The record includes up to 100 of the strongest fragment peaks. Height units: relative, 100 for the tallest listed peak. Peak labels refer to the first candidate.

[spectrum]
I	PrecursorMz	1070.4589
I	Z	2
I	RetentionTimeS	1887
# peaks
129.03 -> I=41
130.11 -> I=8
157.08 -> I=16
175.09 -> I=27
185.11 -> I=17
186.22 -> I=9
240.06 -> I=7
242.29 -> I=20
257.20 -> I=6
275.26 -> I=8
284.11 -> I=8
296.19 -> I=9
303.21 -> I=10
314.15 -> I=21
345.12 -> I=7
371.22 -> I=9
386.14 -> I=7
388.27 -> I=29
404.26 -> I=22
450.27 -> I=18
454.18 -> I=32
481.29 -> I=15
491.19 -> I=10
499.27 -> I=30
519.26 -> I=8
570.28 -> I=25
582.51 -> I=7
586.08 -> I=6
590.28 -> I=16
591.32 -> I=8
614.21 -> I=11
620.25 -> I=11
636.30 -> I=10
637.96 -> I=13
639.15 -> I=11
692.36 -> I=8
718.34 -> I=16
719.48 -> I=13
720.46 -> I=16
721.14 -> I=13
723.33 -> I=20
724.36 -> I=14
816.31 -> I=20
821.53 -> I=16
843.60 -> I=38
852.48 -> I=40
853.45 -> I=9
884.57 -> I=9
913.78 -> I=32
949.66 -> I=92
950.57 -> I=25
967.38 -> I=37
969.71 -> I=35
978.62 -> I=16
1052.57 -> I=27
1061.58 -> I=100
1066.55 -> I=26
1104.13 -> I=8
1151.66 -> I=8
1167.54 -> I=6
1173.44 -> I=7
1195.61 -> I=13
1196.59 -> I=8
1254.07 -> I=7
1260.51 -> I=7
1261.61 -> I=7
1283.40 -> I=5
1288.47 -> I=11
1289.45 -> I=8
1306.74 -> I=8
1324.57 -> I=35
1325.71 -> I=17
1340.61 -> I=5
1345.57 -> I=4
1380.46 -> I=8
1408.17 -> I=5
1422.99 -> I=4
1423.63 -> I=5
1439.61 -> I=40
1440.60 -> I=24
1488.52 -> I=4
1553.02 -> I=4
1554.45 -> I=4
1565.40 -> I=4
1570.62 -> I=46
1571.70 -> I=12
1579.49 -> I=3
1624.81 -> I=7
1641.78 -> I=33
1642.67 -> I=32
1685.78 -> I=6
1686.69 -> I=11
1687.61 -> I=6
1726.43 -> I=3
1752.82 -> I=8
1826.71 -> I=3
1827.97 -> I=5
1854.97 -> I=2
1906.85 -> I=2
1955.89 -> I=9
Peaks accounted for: prec-H2O++ = 1061.58 | y13 = 1570.62 | y12 = 1439.61 | y7 = 852.48 | y8 = 967.38 | y11 = 1324.57 | y14 = 1641.78 | y16++ = 913.78 | y14 isotope = 1642.67 | b5 = 499.27 | y1 = 175.09 | y9 = 1066.55 | b6 = 570.28 | y12 isotope = 1440.60 | b3 = 314.15 | y6 = 723.33 | b8 = 816.31 | y3 = 450.27 | b2 = 185.11 | y11 isotope = 1325.71 | y12++ = 720.46 | y17++ = 978.62 | y14++ = 821.53 | a2 or y1-H2O = 157.08 | b5-H2O = 481.29 | y10 = 1195.61 | y13 isotope = 1571.70 | b12 = 1288.47 | y5 = 636.30 | y2 = 303.21 | y7 isotope = 853.45 | b4 = 371.22 | b3-H2O = 296.19 | y17 = 1955.89 | b12 isotope = 1289.45 | y10 isotope = 1196.59 | y15-NH3 = 1752.82 | y11-H2O = 1306.74 | y14-NH3 = 1624.81 | b11 = 1173.44 | a12 = 1260.51 | y16 = 1826.71
Assignment: SPEGQAMDEEVDESGEFKR [very high]
PTMs: none
Formula: C87H134N24O37S
Theoretical neutral mass: 2138.9062 Da
Matched intensity: 55%
Bond coverage: 16 of 18
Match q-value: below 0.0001
Protein: LOC100037176 protein (LOC100037176, A2VD69)
Taxon: Xenopus laevis
Measured neutral mass: 2138.903 Da
Order not shown by the fragments: S1-P2, G15-E16

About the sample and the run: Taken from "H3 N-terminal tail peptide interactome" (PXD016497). Sample species: Xenopus laevis. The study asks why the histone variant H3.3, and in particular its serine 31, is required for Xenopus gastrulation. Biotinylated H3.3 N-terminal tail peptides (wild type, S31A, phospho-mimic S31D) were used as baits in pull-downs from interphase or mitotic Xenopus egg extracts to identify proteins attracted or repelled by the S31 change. Recorded for this sample: material: egg extract; extract: biotinylated H3.3 N-terminal tail peptide pull-down, streptavidin beads. The peptides come from proteins digested with trypsin. How were the spectra acquired? On Orbitrap Fusion, using HCD. Fragments were measured at unit resolution, so match them within 0.5 m/z.